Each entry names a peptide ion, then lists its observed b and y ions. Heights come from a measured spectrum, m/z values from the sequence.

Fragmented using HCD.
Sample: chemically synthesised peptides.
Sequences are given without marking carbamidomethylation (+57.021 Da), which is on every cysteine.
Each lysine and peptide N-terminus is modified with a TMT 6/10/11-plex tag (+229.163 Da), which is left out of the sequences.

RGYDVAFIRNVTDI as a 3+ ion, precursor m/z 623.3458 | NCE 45
BEGIN PEAKS
361.195 ... 100% b4^2+
446.248 ... 19% b6^2+
519.782 ... 18% b7^2+
721.383 ... 12% b4
132.102 ... 9% y1
410.729 ... 8% b5^2+
222.150 ... 6% b2^2+
891.489 ... 6% b6
193.639 ... 5% b1^2+
247.129 ... 5% y2
576.324 ... 4% b8^2+
820.451 ... 4% b5
1038.557 ... 4% b7
303.682 ... 3% b3^2+
386.271 ... 3% b1
606.356 ... 3% b3
654.375 ... 3% b9^2+
717.389 ... 3% y6
977.541 ... 3% y8
711.396 ... 2% b10^2+
830.473 ... 2% y7
1048.579 ... 2% y9
1147.647 ... 2% y10
443.293 ... 1% b2
END PEAKS

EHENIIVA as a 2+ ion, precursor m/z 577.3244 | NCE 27
BEGIN PEAKS
426.724 ... 100% b5^2+
483.266 ... 46% b6^2+
370.182 ... 27% b4^2+
532.801 ... 12% b7^2+
852.441 ... 7% b5
189.123 ... 5% y2
965.525 ... 5% b6
739.357 ... 2% b4
302.207 ... 1% y3
END PEAKS

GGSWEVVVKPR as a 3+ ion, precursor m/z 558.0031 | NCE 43
BEGIN PEAKS
746.367 ... 100% b5
617.324 ... 51% b4
431.245 ... 49% b3
272.172 ... 43% y2
845.435 ... 31% b6
827.566 ... 30% y5
175.119 ... 26% y1
728.498 ... 26% y4
463.821 ... 23% y6^2+
926.635 ... 19% y6
944.504 ... 17% b7
629.430 ... 14% y3
1055.677 ... 13% y7
344.213 ... 11% b2
287.192 ... 9% b1
700.919 ... 8% b9^2+
749.445 ... 8% b10^2+
364.753 ... 7% y4^2+
414.287 ... 6% y5^2+
1043.572 ... 6% b8
693.409 ... 5% y10^2+
621.382 ... 4% y8^2+
315.218 ... 3% y3^2+
664.898 ... 2% y9^2+
1241.757 ... 2% y8
END PEAKS

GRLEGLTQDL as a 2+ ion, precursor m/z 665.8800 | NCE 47
BEGIN PEAKS
371.724 ... 100% b5^2+
132.102 ... 84% y1
742.441 ... 50% b5
443.293 ... 39% b2
685.419 ... 37% b4
247.129 ... 34% y2
428.266 ... 32% b6^2+
287.192 ... 24% b1
478.790 ... 21% b7^2+
600.333 ... 21% b9^2+
855.525 ... 18% b6
956.573 ... 16% b7
542.819 ... 13% b8^2+
556.377 ... 8% b3
END PEAKS

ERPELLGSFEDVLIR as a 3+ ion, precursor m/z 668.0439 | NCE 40
BEGIN PEAKS
751.888 ... 100% b11^2+
500.355 ... 49% y4
175.119 ... 48% y1
371.208 ... 29% b4^2+
1035.547 ... 24% y9
615.382 ... 16% y5
556.319 ... 15% b8^2+
694.375 ... 15% b10^2+
744.425 ... 13% y6
629.853 ... 10% b9^2+
801.422 ... 9% b12^2+
427.750 ... 8% b5^2+
1148.631 ... 8% y10
401.287 ... 7% y3
512.803 ... 7% b7^2+
891.493 ... 7% y7
978.525 ... 7% y8
258.161 ... 6% b2^2+
288.203 ... 6% y2
484.292 ... 6% b6^2+
741.409 ... 6% b4
1502.769 ... 6% b11
359.213 ... 5% b1
515.314 ... 4% b2
1261.715 ... 4% y11
1487.810 ... 4% y13
854.493 ... 3% b5
1111.631 ... 3% b8
822.459 ... 2% y14^2+
857.964 ... 2% b13^2+
914.506 ... 2% b14^2+
1024.599 ... 2% b7
306.687 ... 1% b3^2+
967.577 ... 1% b6
END PEAKS

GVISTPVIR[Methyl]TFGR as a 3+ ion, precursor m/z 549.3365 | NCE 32
BEGIN PEAKS
687.424 ... 100% b5
480.257 ... 68% y4
630.875 ... 61% y11^2+
586.376 ... 60% b4
175.119 ... 58% y1
480.293 ... 50% y8^2+
386.260 ... 48% b2
499.344 ... 46% b3
736.445 ... 44% b12^2+
583.877 ... 40% b9^2+
574.333 ... 35% y10^2+
883.545 ... 26% b7
287.192 ... 19% b1
379.209 ... 18% y3
680.409 ... 18% y12^2+
232.140 ... 11% y2
707.935 ... 11% b11^2+
382.232 ... 10% y6^2+
530.817 ... 10% y9^2+
325.690 ... 7% y5^2+
END PEAKS

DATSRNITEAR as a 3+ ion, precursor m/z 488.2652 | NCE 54
BEGIN PEAKS
175.119 ... 100% y1
345.197 ... 81% b1
246.156 ... 65% y2
416.234 ... 36% b2
517.282 ... 20% b3
476.246 ... 15% y4
380.711 ... 14% b5^2+
437.733 ... 11% b6^2+
375.199 ... 8% y3
604.314 ... 8% b4
589.330 ... 5% y5
703.373 ... 5% y6
END PEAKS

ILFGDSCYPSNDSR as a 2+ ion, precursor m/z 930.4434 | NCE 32
BEGIN PEAKS
262.151 ... 100% y2
343.254 ... 61% b1
1085.432 ... 49% y9
456.338 ... 42% b2
775.455 ... 42% b5
1517.633 ... 26% y13
1404.548 ... 22% y12
603.407 ... 20% b3
675.306 ... 19% y6
1185.581 ... 19% b8
1022.518 ... 18% b7
1257.480 ... 18% y11
1598.736 ... 12% b12
175.119 ... 11% y1
838.369 ... 7% y7
862.487 ... 7% b6
660.428 ... 6% b4
1200.459 ... 5% y10
377.178 ... 4% y3
998.400 ... 4% y8
1685.768 ... 3% b13
491.221 ... 2% y4
578.253 ... 2% y5
1483.709 ... 2% b11
1369.666 ... 1% b10
END PEAKS

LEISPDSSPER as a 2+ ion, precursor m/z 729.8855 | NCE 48
BEGIN PEAKS
472.297 ... 100% b2
175.119 ... 87% y1
575.278 ... 54% y5
343.254 ... 53% b1
585.381 ... 25% b3
672.413 ... 23% b4
401.214 ... 20% y3
884.493 ... 8% b6
488.246 ... 7% y4
787.358 ... 4% y7
874.390 ... 3% y8
987.474 ... 3% y9
304.162 ... 2% y2
690.305 ... 2% y6
971.525 ... 2% b7
288.143 ... 1% y5^2+
END PEAKS

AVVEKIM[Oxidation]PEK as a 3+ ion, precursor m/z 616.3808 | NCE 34
BEGIN PEAKS
549.868 ... 100% b6^2+
602.371 ... 97% y3
493.326 ... 68% b5^2+
623.386 ... 60% b7^2+
301.207 ... 48% b1
376.276 ... 41% y1
400.276 ... 38% b2
628.387 ... 23% b4
499.344 ... 19% b3
724.433 ... 11% y8^2+
749.406 ... 10% y4
773.968 ... 10% y9^2+
674.899 ... 8% y7^2+
736.433 ... 7% b9^2+
505.318 ... 6% y2
301.689 ... 5% y3^2+
375.207 ... 4% y4^2+
862.491 ... 3% y5
1098.729 ... 3% b6
985.645 ... 2% b5
END PEAKS

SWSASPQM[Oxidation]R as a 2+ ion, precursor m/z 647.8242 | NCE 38
BEGIN PEAKS
748.383 ... 100% b5
317.202 ... 60% b1
175.119 ... 59% y1
661.351 ... 42% b4
590.314 ... 26% b3
503.282 ... 21% b2
973.494 ... 19% b7
792.367 ... 6% y7
978.446 ... 4% y8
450.213 ... 3% y3
547.266 ... 3% y4
705.335 ... 3% y6
634.298 ... 2% y5
845.435 ... 2% b6
END PEAKS

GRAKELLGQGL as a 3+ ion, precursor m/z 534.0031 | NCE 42
BEGIN PEAKS
132.102 ... 100% y1
500.819 ... 94% b5^2+
642.414 ... 84% b8^2+
189.123 ... 80% y2
557.361 ... 61% b6^2+
613.903 ... 53% b7^2+
706.443 ... 33% b9^2+
734.954 ... 18% b10^2+
222.150 ... 12% b2^2+
514.330 ... 12% b3
436.298 ... 8% b4^2+
443.293 ... 8% b2
287.192 ... 6% b1
317.182 ... 6% y3
374.203 ... 4% y4
1283.820 ... 4% b8
1113.714 ... 2% b6
1157.709 ... 2% y9
END PEAKS